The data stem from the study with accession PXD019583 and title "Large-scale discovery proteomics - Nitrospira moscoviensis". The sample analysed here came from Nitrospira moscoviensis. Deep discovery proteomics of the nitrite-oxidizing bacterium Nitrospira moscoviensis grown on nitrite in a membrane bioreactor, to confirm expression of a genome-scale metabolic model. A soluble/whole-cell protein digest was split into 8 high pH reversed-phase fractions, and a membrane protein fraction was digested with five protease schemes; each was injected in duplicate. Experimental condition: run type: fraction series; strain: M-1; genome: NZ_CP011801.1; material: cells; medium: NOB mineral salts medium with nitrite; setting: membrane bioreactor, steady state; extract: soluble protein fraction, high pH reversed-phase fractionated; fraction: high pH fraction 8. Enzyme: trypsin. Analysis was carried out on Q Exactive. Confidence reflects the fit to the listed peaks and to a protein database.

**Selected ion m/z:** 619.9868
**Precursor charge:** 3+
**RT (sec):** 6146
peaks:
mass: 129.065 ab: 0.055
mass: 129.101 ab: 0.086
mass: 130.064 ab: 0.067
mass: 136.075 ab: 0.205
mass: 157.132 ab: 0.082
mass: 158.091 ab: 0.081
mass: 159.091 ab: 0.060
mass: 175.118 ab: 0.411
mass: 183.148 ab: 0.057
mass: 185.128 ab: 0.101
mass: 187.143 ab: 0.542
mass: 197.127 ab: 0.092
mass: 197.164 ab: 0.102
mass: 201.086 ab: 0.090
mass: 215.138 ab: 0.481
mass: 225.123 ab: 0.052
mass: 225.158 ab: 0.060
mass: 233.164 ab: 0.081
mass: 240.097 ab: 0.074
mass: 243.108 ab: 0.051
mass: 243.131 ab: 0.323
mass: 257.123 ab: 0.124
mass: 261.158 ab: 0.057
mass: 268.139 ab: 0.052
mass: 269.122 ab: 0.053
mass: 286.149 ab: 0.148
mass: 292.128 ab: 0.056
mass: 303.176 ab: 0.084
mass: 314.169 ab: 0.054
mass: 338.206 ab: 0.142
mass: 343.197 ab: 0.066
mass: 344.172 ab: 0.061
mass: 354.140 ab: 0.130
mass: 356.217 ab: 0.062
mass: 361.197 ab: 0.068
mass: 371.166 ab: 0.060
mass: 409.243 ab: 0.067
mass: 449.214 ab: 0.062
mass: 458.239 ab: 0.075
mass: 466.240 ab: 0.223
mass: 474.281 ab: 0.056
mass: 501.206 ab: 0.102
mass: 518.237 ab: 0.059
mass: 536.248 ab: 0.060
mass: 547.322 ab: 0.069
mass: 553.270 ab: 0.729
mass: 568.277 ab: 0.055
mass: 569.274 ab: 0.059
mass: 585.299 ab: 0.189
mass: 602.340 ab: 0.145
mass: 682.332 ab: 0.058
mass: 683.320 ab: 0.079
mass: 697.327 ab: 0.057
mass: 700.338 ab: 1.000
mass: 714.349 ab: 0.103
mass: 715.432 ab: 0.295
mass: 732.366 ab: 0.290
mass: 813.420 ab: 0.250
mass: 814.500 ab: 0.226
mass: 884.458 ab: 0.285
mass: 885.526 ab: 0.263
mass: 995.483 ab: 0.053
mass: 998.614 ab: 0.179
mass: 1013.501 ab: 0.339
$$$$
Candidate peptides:
1. TIQQNFIEALFSYQR 99%
Modified residues: none | Formula: C85H128N22O25 | Theoretical neutral mass: 1856.9421 Da | Mass error: -1.9 ppm | Matched intensity: 67% | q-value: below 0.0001 | Source protein: Putative Outer membrane protein TolC (NITMOv2_2412, A0A0K2GDZ7) | Residues: 413-427 | Measured neutral mass: 1856.939 Da | Order not shown by the fragments: T1-I2, Q4-N5
Explained peaks:
700.338,y5+
553.270,y4+
187.143,a2+
215.138,b2+
175.118,y1+
1013.501,y8+
732.366,b6+
884.458,y7+
813.420,y6+
466.240,y3+
136.075,immonium Y
585.299,b5+
286.149,y2-NH3+
257.123,QQ internal
714.349,b6-H2O+
185.128,AL internal
197.127,b2-H2O+
201.086,EA internal
303.176,y2+
157.132,AL-CO internal
233.164,FI-CO internal
158.091,y1-NH3+
343.197,b3+
449.214,y3-NH3+
371.166,QQN internal
536.248,y4-NH3+
518.237,QQNF internal
682.332,y5-H2O+
261.158,FI internal
292.128,YQ internal
314.169,IEA internal
995.483,y8-H2O+
243.108,QN internal
Looks chimeric with: ELLAVLQLWR (2+, m/z 620.87): b2+ 243.131, b3+ 356.217, y2+ 361.197, y3+ 474.281, y4+ 602.340, y7+ 885.526, y8+ 998.614